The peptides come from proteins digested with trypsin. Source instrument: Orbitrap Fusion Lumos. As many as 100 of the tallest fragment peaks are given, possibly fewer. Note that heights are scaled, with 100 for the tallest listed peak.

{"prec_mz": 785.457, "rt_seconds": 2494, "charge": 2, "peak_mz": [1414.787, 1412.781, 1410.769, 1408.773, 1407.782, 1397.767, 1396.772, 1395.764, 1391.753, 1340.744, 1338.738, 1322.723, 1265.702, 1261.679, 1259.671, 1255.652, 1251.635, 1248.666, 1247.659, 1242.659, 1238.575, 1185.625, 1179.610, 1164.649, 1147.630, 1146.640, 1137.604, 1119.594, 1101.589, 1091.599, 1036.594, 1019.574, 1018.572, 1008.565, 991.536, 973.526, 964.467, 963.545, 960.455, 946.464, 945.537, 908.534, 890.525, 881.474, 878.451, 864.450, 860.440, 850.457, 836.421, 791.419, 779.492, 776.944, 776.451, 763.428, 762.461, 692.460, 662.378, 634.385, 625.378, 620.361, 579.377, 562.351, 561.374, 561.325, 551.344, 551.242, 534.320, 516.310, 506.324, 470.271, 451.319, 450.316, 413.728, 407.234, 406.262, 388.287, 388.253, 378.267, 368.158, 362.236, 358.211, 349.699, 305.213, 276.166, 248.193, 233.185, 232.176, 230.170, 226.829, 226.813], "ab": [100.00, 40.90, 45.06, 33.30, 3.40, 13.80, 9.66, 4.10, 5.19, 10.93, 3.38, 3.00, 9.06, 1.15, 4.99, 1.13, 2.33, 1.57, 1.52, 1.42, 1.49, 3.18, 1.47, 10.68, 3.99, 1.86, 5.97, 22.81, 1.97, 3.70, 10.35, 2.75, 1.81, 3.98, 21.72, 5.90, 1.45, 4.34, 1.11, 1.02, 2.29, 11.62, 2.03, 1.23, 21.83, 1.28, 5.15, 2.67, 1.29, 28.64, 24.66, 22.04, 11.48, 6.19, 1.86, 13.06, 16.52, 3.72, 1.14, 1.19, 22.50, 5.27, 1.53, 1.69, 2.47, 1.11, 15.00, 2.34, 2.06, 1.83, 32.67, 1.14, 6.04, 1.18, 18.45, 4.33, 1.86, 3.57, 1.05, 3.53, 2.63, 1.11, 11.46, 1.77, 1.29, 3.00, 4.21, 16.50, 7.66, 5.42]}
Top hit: (tmtpro)-TQQESLQK(tmtpro) [very strong, 99%]
Calculated mass: 1568.9019 Da; Explained intensity: 49%; Backbone bonds with an ion: 7 of 7; Neutral mass: 1568.899 Da; Stretches of unproven order: none
Assigned peaks: 451.319 (y1), 791.419 (b4), 779.492 (y4), 1119.594 (b7), 579.377 (y2), 776.944 (prec-NH3++), 878.451 (b5), 991.536 (b6), 406.262 (b1), 662.378 (b3), 534.320 (b2), 692.460 (y3), 908.534 (y5), 776.451 (prec-H2O++), 305.213 (intact tag), 1164.649 (y7), 1036.594 (y6), 763.428 (a4), 973.526 (b6-H2O), 562.351 (y2-NH3), 860.440 (b5-H2O), 963.545 (a6), 1147.630 (y7-NH3), 634.385 (a3), 1091.599 (a7), 378.267 (a1), 1019.574 (y6-NH3), 850.457 (a5), 516.310 (b2-H2O), 506.324 (a2), 890.525 (y5-H2O), 1101.589 (b7-H2O), 762.461 (y4-NH3), 1146.640 (y7-H2O)